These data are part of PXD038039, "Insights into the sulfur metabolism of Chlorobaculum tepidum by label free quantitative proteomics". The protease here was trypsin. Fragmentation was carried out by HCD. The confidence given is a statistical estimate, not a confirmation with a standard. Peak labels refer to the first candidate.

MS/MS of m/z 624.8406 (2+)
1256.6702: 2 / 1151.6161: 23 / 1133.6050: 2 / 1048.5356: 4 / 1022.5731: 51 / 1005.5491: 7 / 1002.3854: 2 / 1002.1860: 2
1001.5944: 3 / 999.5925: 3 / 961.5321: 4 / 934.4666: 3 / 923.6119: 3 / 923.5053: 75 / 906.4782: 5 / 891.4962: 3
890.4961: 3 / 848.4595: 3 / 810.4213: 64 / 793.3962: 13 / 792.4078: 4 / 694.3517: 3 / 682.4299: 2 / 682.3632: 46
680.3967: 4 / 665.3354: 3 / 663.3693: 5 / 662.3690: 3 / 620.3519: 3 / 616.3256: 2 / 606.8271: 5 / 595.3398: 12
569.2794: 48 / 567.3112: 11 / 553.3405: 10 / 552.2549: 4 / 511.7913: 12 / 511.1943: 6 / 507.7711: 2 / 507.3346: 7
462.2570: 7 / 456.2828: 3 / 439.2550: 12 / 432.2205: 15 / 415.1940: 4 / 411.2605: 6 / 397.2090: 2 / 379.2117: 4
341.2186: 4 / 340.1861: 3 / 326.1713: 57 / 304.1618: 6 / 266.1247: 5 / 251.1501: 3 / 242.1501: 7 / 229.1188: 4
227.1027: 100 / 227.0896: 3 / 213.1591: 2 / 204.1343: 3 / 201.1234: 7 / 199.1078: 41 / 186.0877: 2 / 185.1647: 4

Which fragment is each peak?
185.1647: VL-CO internal
199.1078: a2+
201.1234: EV-CO internal
213.1591: VL internal
227.1027: b2+
229.1188: EV internal
242.1501: LQ internal
251.1501: LH internal
266.1247: HQ internal
304.1618: y2+
326.1713: b3+
341.2186: VLQ internal
379.2117: QLH internal
411.2605: a4+
415.1940: y3-NH3+
432.2205: y3+
439.2550: b4+
462.2570: y7++
511.7913: y8++
552.2549: y4-NH3+
567.3112: b5+
569.2794: y4+
616.3256: prec-NH3++
663.3693: b6-NH3+
665.3354: y5-NH3+
680.3967: b6+
682.3632: y5+
792.4078: y6-H2O+
793.3962: y6-NH3+
810.4213: y6+
906.4782: y7-NH3+
923.5053: y7+
1005.5491: y8-NH3+
1022.5731: y8+
1133.6050: y9-H2O+
1151.6161: y9+

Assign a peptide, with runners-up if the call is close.
1. PEVLQLHQER [99%]

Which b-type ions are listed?
b2, b3, b4, b5 and b6.

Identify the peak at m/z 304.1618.
The peak at m/z 304.1618 is y2+: the last 2 residues (ER), charge 1+.

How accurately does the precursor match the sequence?
The calculated m/z is 624.8384, so the error is +3.5 ppm.

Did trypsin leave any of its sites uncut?
No missed sites.